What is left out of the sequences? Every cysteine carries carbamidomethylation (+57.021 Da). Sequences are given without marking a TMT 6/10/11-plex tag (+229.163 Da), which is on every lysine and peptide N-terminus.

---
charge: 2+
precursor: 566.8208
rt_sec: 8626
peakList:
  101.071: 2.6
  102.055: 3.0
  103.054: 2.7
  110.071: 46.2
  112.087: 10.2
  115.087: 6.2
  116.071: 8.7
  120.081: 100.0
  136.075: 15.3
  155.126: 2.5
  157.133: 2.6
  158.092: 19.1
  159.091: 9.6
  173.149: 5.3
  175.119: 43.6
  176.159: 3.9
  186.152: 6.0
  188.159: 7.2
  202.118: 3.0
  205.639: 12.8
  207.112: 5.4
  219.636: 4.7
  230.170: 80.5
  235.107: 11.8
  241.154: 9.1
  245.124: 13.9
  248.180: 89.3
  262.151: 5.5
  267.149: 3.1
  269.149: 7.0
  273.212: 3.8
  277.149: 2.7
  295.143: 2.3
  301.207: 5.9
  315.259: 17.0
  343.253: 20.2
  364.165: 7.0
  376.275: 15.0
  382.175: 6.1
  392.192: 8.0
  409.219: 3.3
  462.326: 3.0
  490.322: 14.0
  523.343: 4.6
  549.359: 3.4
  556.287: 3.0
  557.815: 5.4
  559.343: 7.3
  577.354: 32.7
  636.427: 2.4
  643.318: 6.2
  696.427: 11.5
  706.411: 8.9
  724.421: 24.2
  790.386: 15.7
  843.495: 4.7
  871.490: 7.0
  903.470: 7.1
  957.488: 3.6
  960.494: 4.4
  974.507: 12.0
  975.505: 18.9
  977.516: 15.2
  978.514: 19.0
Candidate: LFSFFSR (near certain, 99%)
Modified residues: only the fixed ones | Formula: C53[13C]4H82N11[15N]O12 | Precursor error: -0.8 ppm | Intensity explained: 58% | Protein match: RILP-like protein 1 (Rilpl1, Q9JJC6) | Location: 359-365
Matched peaks: 120.08 imm(F); 230.17 intact tag; 175.12 y1; 577.35 b3; 724.42 b4; 343.25 b1; 158.09 y1-17; 315.26 a1; 790.39 y6; 490.32 b2; 245.12 y2-17; 235.11 int(FS); 696.43 a4; 112.09 imm(R-17); 706.41 b4-18; 392.19 y3-17; 559.34 b3-18; 364.17 int(FSF-18); 871.49 b5; 643.32 y5; 382.18 int(FSF); 262.15 y2; 207.11 int(FS-28); 557.82 p-18^2+; 843.50 a5; 549.36 a3; 409.22 y3; 267.15 int(FF-28); 556.29 y4; 462.33 a2; 295.14 int(FF)

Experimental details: Material from Mus musculus was analysed. Sample conditions: material: primary lung fibroblasts; tmt channels: control, hypoosmotic, hyperosmotic, low temperature, high temperature (duplicates) mixed in one run. The proteins were cleaved with trypsin. Fragmentation by HCD; spectra measured on Q Exactive.